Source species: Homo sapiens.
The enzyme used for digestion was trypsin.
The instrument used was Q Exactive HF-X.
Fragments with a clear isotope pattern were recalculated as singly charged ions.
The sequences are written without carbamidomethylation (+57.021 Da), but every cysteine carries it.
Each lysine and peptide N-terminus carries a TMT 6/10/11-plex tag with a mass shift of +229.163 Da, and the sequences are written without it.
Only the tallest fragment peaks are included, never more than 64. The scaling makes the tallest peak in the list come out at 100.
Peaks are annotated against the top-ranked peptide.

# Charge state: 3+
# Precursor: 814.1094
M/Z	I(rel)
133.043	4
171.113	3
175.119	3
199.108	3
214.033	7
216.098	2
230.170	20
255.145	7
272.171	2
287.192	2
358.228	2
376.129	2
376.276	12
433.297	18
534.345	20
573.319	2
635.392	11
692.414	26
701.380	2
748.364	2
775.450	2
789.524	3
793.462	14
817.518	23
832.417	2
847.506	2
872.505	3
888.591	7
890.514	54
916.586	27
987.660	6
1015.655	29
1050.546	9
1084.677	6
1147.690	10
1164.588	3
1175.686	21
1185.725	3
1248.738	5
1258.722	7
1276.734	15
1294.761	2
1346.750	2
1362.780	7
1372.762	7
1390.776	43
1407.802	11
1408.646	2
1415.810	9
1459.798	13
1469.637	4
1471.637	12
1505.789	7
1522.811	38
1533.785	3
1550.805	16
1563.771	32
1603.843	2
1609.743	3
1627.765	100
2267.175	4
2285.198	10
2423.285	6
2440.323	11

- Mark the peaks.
    376.276 y1+ +K
  433.297 y2+ +G
  534.345 y3+ +T
  635.392 y4+ +T
  692.414 y5+ +G
  793.462 y6+ +T
  890.514 y7+ +P
  1050.546 y8+ +C
  1164.588 y9+ +N
  817.518 b3+ +TKE
  916.586 b4+ +V
  1015.655 b5+ +V
  1175.686 b6+ +C
  1276.734 b7+ +T
  1390.776 b8+ +N
  1550.805 b9+ +C
  775.450 y6-H2O+
  872.505 y7-H2O+
  1408.646 y11-NH3+
  1258.722 b7-H2O+
  1372.762 b8-H2O+
  1533.785 b9-NH3+
  789.524 a3+
  888.591 a4+
  987.660 a5+
  1147.690 a6+
  1248.738 a7+
  1362.780 a8+
  1522.811 a9+
  2440.323 parent+
  171.113 int PT-CO
  199.108 int PT
  216.098 int TN
  376.129 int CTN
  133.043 imm. C(cam)
  230.170 cleaved tag

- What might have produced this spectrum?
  {"TKEVVCTNCPTGTTGK": "99%"}

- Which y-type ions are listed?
  y1, y2, y3, y4, y5, y6, y7, y8 and y9.

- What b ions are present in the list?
  b3, b4, b5, b6, b7, b8 and b9.